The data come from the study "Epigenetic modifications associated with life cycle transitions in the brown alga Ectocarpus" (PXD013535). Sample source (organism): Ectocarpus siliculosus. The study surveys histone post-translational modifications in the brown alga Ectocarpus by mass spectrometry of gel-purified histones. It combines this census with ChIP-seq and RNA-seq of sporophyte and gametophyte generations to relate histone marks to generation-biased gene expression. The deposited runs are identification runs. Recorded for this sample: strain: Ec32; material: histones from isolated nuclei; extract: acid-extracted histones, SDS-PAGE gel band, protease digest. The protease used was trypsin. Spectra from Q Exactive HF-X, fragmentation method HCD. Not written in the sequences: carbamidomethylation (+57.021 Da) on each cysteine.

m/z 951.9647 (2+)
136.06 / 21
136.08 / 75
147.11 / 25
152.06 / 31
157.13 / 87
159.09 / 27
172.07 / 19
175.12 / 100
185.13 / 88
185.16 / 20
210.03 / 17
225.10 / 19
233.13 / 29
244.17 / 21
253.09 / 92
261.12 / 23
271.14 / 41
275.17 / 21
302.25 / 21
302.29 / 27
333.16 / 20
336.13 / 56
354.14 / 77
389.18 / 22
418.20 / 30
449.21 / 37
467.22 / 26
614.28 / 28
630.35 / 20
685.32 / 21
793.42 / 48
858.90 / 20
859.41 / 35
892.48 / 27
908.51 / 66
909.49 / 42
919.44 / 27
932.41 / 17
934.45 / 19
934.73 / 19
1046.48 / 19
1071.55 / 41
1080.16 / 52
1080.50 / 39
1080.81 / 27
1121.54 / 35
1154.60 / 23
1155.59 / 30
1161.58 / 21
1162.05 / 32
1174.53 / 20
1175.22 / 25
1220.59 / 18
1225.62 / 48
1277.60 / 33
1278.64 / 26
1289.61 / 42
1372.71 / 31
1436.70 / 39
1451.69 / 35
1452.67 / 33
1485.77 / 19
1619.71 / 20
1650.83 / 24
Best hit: DHTLFAM[+15.9949]YPGFVVFSR
ID confidence: secure
Molecular formula: C90H127N21O23S
Calculated mass: 1901.9134 Da
Mass error: +0.7 ppm
Bond coverage: 8 of 15
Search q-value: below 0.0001
Taxon: Ectocarpus siliculosus
Order taken from the database: D1-H2, P9-S15
Peaks accounted for:
immonium Y	136.08
y1	175.12
a2	225.10
b2	253.09
b3-H2O	336.13
b3	354.14
b4-H2O	449.21
b4	467.22
b5	614.28
b6	685.32
y7-H2O	793.42
y8	908.51
y9	1071.55
y10-CH4SO	1154.60
y11	1289.61
y12-CH4SO	1372.71
y12	1436.70
y14	1650.83